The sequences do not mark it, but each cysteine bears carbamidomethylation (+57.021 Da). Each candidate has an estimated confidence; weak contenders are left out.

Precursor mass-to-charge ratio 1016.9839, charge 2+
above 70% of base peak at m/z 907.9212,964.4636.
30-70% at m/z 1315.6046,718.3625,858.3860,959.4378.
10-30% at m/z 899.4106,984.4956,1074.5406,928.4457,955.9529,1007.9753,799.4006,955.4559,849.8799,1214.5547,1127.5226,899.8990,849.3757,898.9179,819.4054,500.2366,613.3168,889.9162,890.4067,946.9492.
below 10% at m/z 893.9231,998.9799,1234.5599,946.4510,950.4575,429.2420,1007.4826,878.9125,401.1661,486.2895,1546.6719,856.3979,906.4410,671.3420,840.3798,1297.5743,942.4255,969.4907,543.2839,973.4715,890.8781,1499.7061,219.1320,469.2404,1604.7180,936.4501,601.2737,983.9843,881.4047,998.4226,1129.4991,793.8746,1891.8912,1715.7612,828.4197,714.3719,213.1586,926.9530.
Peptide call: KSNVNQQCPASTPSSEVIS - very high
Modified residues: only the fixed ones; Molecular formula: C82H137N25O33S; Calculated mass: 2031.9531 Da; Precursor mass error: +0.1 ppm; Matched intensity: 75%; Bonds covered: 13 of 18; Order not fixed by the main ion series: K1-V4, P9-A10, P13-S14
What each peak is: 213.1586: VI internal; 219.1320: y2; 401.1661: PSSE internal; 429.2420: b4; 500.2366: PSSEV internal; 543.2839: b5; 613.3168: PSSEVI internal; 671.3420: b6; 718.3625: y7; 793.8746: b15(2+); 799.4006: b7; 819.4054: y8; 849.3757: b16-H2O(2+); 849.8799: b16-NH3(2+); 858.3860: b16(2+); 898.9179: b17-H2O(2+); 899.4106: b17-NH3(2+); 906.4410: y9; 907.9212: b17(2+); 955.4559: b18-H2O(2+); 955.9529: b18-NH3(2+); 959.4378: b8; 964.4636: b18(2+); 1007.9753: precursor-H2O(2+); 1074.5406: y11; 1127.5226: b10; 1214.5547: b11; 1234.5599: y12; 1297.5743: b12-H2O; 1315.6046: b12; 1499.7061: b14; 1604.7180: y15; 1715.7612: b16

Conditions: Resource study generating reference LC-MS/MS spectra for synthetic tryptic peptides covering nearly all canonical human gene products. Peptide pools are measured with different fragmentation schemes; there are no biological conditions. Conditions of this sample: run type: standard. Fragmentation method: HCD. No biological sample was used; the peptides were synthesised.